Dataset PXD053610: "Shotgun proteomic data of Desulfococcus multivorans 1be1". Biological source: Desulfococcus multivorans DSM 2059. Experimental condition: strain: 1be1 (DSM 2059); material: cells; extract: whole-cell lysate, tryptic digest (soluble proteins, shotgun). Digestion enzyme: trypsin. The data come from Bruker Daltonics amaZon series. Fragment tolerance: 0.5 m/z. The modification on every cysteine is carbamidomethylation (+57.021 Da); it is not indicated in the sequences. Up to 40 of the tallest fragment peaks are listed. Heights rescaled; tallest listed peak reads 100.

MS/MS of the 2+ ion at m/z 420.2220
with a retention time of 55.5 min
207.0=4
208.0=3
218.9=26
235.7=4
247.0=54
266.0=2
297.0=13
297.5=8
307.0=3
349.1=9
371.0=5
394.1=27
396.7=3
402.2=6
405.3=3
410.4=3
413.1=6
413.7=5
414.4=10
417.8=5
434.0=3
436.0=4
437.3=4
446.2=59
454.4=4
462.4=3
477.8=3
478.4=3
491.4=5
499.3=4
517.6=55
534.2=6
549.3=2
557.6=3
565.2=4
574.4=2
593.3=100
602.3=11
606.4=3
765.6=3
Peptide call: VFFPSSR, 95%
Modifications: none
Molecular formula: C40H58N10O10
Calculated mass: 838.4337 Da
Cleavages seen: 3 of 6
From protein: Hemerythrin HHE cation binding domain protein (dsmv_0900, S7VDS9)
Organism: Desulfococcus multivorans
Neutral mass: 838.429 Da
Stretches of unproven order: V1-F2, S5-R7
Assigned peaks: 247.0: b2 | 297.0: y5++ | 349.1: y3 | 394.1: b3 | 446.2: y4 | 593.3: y5